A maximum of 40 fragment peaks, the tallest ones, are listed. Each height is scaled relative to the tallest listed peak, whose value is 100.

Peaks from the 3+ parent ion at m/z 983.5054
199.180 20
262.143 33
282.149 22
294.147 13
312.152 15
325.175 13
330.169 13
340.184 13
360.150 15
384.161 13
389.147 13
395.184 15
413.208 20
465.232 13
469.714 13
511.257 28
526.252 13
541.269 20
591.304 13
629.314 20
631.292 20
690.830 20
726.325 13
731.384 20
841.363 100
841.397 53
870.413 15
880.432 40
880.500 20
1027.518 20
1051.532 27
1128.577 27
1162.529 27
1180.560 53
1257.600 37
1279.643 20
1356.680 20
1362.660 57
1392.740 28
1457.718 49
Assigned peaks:
y12: 1457.718
y7: 880.432
y10: 1257.600
y2: 262.143
int. PPSASA: 511.257
y9: 1128.577
int. PPS: 282.149
y10^2: 629.314
y8: 1027.518
y11: 1356.680
int. EVT: 330.169
Best match: IVPPSASATNDPLEVTVETFSEW[+3.9949]IVDK [35%]

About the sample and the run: Species sampled: Escherichia coli. For digestion, trypsin was used. Acquisition instrument: TripleTOF 5600.